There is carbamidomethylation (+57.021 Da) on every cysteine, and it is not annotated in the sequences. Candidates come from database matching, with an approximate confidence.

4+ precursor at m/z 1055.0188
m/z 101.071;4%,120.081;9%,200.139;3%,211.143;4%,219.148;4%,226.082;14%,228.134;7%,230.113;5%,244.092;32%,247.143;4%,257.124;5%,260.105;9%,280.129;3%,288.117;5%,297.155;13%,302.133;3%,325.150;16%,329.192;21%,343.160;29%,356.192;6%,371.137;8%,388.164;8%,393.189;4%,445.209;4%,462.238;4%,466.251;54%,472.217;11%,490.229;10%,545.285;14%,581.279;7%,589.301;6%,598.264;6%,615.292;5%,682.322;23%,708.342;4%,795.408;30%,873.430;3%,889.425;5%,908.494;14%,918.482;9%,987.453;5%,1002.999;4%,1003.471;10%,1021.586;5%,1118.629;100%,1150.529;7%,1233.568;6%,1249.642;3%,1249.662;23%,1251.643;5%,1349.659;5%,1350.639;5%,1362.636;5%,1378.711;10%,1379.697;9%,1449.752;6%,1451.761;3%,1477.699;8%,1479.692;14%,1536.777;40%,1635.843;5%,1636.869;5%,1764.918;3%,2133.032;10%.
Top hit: ENVFVGPTHPVGQDNFTQVQQMQVSAEMPLILTDHPGR
Confidence: 90%
Other possibilities: none close
Chemical formula: C184H286N52O58S2 | Precursor neutral mass: 4216.046 Da | Order taken from the database: E1-N2, G6-D14, N15-Q23, P36-R38
Labelled peaks: immonium Q (101.071), immonium F (120.081), int(QV-CO) (200.139), int(PL) (211.143), int(VF-CO) (219.148), b(2)-H2O (226.082), int(QV) (228.134), int(TQ) (230.113), b(2) (244.092), int(VF) (247.143), int(QQ) (257.124), int(QM) (260.105), int(SAE) (288.117), b(3)-H2O (325.150), y(3) (329.192), b(3) (343.160), int(QVQ) (356.192), int(QQM) (388.164), int(GPTH) (393.189), y(4) (466.251), b(4)-H2O (472.217), b(4) (490.229), y(5) (581.279), b(5) (589.301), y(6) (682.322), y(7) (795.408), y(8) (908.494), y(18)-H2O 2+ (1002.999), y(9) (1021.586), y(10) (1118.629), y(11) (1249.662), y(12) (1378.711), y(13) (1449.752), b(14) (1477.699), y(14) (1536.777), y(15) (1635.843), y(19)-H2O (2133.032)

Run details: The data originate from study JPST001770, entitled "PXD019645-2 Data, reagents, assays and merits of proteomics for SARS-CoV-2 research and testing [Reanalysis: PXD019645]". The proteins had been digested by trypsin. MS used: Orbitrap Fusion Lumos.